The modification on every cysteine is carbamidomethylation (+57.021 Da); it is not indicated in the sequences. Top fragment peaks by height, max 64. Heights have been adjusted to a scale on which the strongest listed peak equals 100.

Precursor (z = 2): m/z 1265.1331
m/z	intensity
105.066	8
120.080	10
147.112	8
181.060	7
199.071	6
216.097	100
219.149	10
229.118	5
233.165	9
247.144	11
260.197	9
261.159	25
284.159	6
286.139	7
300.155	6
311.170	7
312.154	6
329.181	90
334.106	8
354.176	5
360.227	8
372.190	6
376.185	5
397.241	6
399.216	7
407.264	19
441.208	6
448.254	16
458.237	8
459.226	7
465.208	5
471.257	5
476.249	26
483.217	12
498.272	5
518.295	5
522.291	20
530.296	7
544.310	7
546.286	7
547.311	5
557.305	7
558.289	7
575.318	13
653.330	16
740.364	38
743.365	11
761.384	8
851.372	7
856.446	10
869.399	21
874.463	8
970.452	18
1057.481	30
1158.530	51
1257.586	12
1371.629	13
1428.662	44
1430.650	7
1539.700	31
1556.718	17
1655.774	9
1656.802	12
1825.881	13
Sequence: SQLFVEGLVQGNVTSTESMDFLK (prob. 99%)
PTMs: none
Chemical formula: C111H177N27O38S
Monoisotopic mass: 2528.2469 Da
Precursor mass error: +1.9 ppm
Share of listed intensity explained: 84%
Bonds covered: 20 of 22
Labelled peaks: y1 at 147.11, y2 at 260.20, y3 at 407.26, y4 at 522.29, y5 at 653.33, y6 at 740.36, y7 at 869.40, y8 at 970.45, y9 at 1057.48, y10 at 1158.53, y12 at 1371.63, y13 at 1428.66, y14 at 1556.72, y15 at 1655.77, y17 at 1825.88, b2 at 216.10, b3 at 329.18, b4 at 476.25, b5 at 575.32, b7 at 761.38, b8 at 874.46, y14-NH3 at 1539.70, b2-NH3 at 199.07, b3-H2O at 311.17, b3-NH3 at 312.15, b4-H2O at 458.24, b4-NH3 at 459.23, b5-H2O at 557.31, b5-NH3 at 558.29, b7-H2O at 743.37, b8-H2O at 856.45, a4 at 448.25, internal FV-CO at 219.15, internal VE at 229.12, internal LF-CO at 233.17, internal FV at 247.14, internal LF at 261.16, internal VEG at 286.14, internal EGL at 300.16, internal SMD at 334.11, internal LFV at 360.23, internal FVE at 376.19, imm. F at 120.08

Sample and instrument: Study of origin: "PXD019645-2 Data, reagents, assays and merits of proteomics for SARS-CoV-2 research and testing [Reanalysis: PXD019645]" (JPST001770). Protease used: trypsin. Acquisition was done on Orbitrap Fusion Lumos.